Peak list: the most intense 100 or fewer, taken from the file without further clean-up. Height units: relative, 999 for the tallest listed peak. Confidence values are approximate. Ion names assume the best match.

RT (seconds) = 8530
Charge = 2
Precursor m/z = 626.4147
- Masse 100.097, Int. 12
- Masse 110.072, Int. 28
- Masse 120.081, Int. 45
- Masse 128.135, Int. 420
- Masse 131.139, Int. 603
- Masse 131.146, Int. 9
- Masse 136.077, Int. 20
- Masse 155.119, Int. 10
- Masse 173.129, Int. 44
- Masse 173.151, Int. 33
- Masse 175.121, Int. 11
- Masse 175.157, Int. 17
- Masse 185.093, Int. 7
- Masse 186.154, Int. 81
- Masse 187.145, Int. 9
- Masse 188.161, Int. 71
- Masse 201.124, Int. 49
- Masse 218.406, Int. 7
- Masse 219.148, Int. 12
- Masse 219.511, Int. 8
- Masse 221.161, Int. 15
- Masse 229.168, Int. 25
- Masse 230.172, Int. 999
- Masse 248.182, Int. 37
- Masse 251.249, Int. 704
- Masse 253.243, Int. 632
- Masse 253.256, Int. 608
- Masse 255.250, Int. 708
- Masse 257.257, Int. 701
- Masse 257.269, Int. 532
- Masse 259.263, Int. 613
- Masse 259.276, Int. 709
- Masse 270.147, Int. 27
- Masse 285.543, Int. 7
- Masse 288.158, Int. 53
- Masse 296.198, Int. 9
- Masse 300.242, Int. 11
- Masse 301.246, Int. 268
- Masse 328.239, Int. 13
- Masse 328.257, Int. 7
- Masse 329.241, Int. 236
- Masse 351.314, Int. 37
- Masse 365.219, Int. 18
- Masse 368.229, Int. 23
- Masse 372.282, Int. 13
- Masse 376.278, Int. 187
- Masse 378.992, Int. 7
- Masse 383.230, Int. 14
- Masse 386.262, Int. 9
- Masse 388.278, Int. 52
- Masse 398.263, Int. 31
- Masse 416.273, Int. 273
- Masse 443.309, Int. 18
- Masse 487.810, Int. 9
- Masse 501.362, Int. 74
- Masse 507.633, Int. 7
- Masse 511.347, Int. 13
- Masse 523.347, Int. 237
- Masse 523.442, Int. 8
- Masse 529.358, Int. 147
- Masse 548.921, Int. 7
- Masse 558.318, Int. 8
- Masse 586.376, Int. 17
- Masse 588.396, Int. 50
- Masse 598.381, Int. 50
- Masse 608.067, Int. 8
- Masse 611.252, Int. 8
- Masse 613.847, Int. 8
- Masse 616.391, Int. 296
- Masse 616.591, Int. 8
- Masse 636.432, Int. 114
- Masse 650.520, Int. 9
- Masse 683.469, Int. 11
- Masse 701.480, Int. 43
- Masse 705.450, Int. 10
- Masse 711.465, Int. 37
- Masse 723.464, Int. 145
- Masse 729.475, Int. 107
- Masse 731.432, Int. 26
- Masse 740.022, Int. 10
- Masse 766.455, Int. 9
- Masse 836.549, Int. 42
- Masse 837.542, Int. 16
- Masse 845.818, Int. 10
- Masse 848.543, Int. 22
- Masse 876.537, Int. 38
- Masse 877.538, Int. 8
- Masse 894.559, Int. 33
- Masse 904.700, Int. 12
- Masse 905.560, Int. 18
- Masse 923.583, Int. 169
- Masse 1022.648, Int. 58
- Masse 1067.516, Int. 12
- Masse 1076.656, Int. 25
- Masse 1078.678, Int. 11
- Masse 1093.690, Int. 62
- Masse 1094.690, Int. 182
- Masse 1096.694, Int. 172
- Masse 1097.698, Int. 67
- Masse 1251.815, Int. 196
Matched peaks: 376.278 is y1+, 523.347 is y2+, 636.432 is y3+, 723.464 is y4+, 836.549 is y5+, 923.583 is y6+, 329.241 is b1+, 416.273 is b2+, 529.358 is b3+, 616.391 is b4+, 729.475 is b5+, 876.537 is b6+, 705.450 is y4-H2O+, 398.263 is b2-H2O+, 511.347 is b3-H2O+, 598.381 is b4-H2O+, 711.465 is b5-H2O+, 301.246 is a1+, 388.278 is a2+, 501.362 is a3+, 588.396 is a4+, 701.480 is a5+, 1251.815 is p+, 270.147 is SLS-H2O internal, 288.158 is SLS internal, 120.081 is Imm-F, 230.172 is whole tag, 128.135 is tag reporter, 131.139 is tag reporter, 131.146 is tag reporter, 877.538 is b6+ isotope
Proposed peptides: {"[+229.1629]-VSLSLFK[+229.1629]": 0.99}
Mods: a TMT 6/10/11-plex tag on the N-terminus and a TMT 6/10/11-plex tag on K7
Molecular formula: C54[13C]8H104N10[15N]2O14
Calculated monoisotopic mass: 1250.8004 Da
Precursor error: +11.5 ppm
Intensity explained: 42%
Bonds covered: 6 of 6
Protein match: CSMD (MGAL_10B076815, A0A8B6GEX6)
Observed mass: 1250.815 Da
Order not fixed by the main ion series: none

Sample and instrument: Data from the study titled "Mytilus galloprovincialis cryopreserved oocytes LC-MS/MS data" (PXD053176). Biological source: Mytilus galloprovincialis. The protease here was trypsin. What were the spectra measured on? LTQ Orbitrap Elite.